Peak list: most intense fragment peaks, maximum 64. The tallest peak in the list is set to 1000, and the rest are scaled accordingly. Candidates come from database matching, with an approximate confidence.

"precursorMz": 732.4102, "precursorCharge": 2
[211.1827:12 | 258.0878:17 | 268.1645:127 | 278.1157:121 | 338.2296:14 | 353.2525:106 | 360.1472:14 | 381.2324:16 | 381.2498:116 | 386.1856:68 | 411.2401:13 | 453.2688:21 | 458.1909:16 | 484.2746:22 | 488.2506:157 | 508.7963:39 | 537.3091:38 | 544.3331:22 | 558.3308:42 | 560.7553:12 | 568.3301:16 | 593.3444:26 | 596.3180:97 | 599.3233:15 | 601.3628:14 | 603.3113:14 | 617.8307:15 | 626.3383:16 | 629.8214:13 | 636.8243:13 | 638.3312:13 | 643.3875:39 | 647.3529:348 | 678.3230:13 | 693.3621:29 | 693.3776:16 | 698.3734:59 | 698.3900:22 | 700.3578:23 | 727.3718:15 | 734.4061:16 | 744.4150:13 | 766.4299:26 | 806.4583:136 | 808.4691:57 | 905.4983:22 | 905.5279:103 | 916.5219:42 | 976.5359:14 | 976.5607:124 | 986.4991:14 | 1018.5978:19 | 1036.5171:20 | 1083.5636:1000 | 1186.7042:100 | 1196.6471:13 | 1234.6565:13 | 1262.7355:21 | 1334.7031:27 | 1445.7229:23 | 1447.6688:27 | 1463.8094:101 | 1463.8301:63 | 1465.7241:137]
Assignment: GLPIPC(cam)KPLPIVC(cam)
Confidence: almost certain
Molecular formula: C67H114N16O16S2 | Theoretical neutral mass: 1462.8040 Da | Mass error: +1.3 ppm | Protein match: Iron-containing alcohol dehydrogenase (Amuc_1911, B2UNK9) | Measured neutral mass: 1462.806 Da | Specificity: one end was not made by the enzyme | Stretches of unproven order: G1-L2, P8-L9
Fragment ions:
1083.5636	y9+
647.3529	y11++
488.2506	y4+
268.1645	b3+
976.5607	b9+
278.1157	y2+
381.2498	b4+
353.2525	a4+
1463.8094	precursor+
1186.7042	b11+
596.3180	int. PIPC(cam)K
386.1856	int. PC(cam)K
643.3875	b12++
537.3091	b10++
766.4299	b7+
698.3900	y6+
258.0878	int. PC(cam)
986.4991	y8+
1196.6471	y10+
638.3312	b6+

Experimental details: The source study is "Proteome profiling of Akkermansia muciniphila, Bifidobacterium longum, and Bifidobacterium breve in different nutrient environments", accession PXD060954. Source species: Akkermansia muciniphila ATCC BAA-835. Sample conditions: strain: ATCC BAA-835; treatment: monoculture; medium: BHI base medium; material: cell pellet; time: 24 h. The protease used was trypsin. Instrument of acquisition: timsTOF Pro.